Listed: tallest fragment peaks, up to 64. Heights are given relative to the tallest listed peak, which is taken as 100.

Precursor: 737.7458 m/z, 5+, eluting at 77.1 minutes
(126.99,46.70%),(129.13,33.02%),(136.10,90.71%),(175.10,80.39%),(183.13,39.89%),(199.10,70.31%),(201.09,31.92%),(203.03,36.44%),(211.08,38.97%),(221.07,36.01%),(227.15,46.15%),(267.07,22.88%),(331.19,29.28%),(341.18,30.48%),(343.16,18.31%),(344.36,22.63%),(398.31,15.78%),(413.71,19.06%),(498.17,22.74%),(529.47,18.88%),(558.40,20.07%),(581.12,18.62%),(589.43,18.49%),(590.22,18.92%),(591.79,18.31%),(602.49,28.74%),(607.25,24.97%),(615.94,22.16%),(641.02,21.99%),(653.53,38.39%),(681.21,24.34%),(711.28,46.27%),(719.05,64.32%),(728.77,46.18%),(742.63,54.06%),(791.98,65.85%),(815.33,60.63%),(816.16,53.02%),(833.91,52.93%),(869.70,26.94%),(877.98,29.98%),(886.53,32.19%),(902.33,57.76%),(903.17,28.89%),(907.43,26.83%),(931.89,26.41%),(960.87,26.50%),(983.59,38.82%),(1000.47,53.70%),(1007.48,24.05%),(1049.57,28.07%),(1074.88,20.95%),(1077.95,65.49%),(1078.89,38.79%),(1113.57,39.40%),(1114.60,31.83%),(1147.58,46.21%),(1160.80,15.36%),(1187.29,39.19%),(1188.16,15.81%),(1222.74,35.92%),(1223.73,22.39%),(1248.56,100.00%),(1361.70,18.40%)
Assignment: AMAGDTSLSENYAFAGMYHVFDQHVDEAVPRVR selected as M+1, 55%; alternatively AMAGDTSLSEN(deam)YAFAGMYHVFDQHVDEAVPRVR, 45%
Protein match: WD repeat-containing protein 13 (Wdr13, Q91V09); Residues: 147-179; Protein's organism: Mus musculus; Observed mass: 3683.693 Da (M+1 peak)
Explained peaks under the best match: 136.10 -> imm. Y, 175.10 -> y1+, 203.03 -> b2+, 331.19 -> b4+, 413.71 -> y7++, 589.43 -> y10++, 653.53 -> y11++, 719.05 -> y18+++, 791.98 -> y20+++, 931.89 -> b18-H2O++, 1049.57 -> y17++, 1077.95 -> y18++, 1113.57 -> y19++, 1187.29 -> y20++, 1222.74 -> y21++

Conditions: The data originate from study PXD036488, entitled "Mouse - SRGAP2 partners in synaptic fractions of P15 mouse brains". Taxon: Mus musculus. Sample details: strain: Swiss; material: brain synaptic membrane fraction; time: postnatal day 15; extract: co-immunoprecipitation, on-bead tryptic digest. The sample was digested using trypsin. Acquisition: HCD on Orbitrap Fusion. Fragment m/z values are accurate only to about 0.5.